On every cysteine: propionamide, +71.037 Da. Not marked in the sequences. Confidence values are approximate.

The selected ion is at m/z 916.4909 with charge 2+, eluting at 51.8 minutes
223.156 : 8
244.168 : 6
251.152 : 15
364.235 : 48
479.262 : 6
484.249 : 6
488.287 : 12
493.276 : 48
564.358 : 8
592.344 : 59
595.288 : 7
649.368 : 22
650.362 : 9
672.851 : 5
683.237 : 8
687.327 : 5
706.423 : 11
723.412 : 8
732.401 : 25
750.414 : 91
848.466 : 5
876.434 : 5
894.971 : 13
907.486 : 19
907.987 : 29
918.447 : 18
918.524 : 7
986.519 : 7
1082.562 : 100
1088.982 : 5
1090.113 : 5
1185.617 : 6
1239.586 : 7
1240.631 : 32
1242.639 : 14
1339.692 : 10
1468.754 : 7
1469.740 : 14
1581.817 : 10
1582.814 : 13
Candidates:
1) HIIEVGTPPTGNQPFPK (confidence 0.99)
PTMs: none; Chemical formula: C84H130N22O24; Theoretical neutral mass: 1830.9628 Da; Backbone bonds with an ion: 8 of 16; Observed mass: 1830.967 Da; Termini: one end was not made by the enzyme; Stretches of unproven order: H1-I2, P8-Q13, P14-F15, P16-K17
Fragment assignments: 223.156 a2 | 244.168 y2 | 251.152 b2 | 364.235 b3 | 484.249 y9-H2O++ | 488.287 y4 | 493.276 b4 | 592.344 b5 | 649.368 b6 | 672.851 b13++ | 732.401 b7-H2O | 750.414 b7 | 907.486 p-H2O++ | 907.987 p-NH3++ | 1082.562 y10 | 1240.631 y12 | 1339.692 y13 | 1468.754 y14 | 1581.817 y15 | 1582.814 y15 iso1

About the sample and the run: Organism(s): Homo sapiens. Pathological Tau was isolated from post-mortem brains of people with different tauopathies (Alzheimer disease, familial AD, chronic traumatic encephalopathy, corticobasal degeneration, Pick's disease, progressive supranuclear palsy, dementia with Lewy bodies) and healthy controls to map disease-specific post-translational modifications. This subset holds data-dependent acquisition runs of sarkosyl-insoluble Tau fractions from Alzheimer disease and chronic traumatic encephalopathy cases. Sample conditions: material: cerebral cortex; clinical group: Alzheimer disease; extract: sarkosyl-insoluble fraction. Peptides were generated by digestion with trypsin. Data acquired on timsTOF Pro.